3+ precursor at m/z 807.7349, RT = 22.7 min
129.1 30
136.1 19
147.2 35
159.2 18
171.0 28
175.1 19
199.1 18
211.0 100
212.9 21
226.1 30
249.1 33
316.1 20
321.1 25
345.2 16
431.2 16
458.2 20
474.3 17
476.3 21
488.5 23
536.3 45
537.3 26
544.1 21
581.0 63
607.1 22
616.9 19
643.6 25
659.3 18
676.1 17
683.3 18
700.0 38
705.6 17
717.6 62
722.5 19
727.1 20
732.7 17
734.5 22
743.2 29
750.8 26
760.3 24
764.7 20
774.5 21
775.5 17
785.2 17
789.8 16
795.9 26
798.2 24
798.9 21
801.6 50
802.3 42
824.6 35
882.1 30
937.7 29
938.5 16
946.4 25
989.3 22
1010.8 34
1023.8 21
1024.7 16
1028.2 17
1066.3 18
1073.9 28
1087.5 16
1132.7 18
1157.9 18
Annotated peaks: y1 +K at 147.2, y9 at 1023.8, y10^2+ +H at 581.0, y13^2+ +VSS at 717.6, y15^2+ +VD at 824.6, y16^2+ +D at 882.1, y17^2+ +Q at 946.4, y18^2+ +E at 1010.8, b2 +GT at 159.2, b6 at 659.3, b10 at 1087.5, b13^2+ +SSH at 700.0, b14^2+ +S at 743.2, b18^2+ at 989.3, b14-H2O^2+ at 734.5, precursor-H2O^3+ at 801.6, imm Y at 136.1, y9 13C at 1024.7
What it could be:
- GTDKEQDVDVSSHSYTINGLKK (prob. 0.99)
Theoretical neutral mass: 2420.1819 Da
Mass error: +0.4 ppm
Explained intensity: 33%
Bond coverage: 12 of 21
Species: Homo sapiens
Precursor neutral mass: 2420.183 Da
Stretches of unproven order: G1-T2, D3-K4, V8-D9, Y15-N18, G19-K21

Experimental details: Taxon: Homo sapiens. Sample details: material: cerebrospinal fluid; time: first demyelinating attack. Proteolytic enzyme: trypsin. Mass spectrometer: Orbitrap Fusion. Fragments were measured at unit resolution, so match them within 0.5 m/z.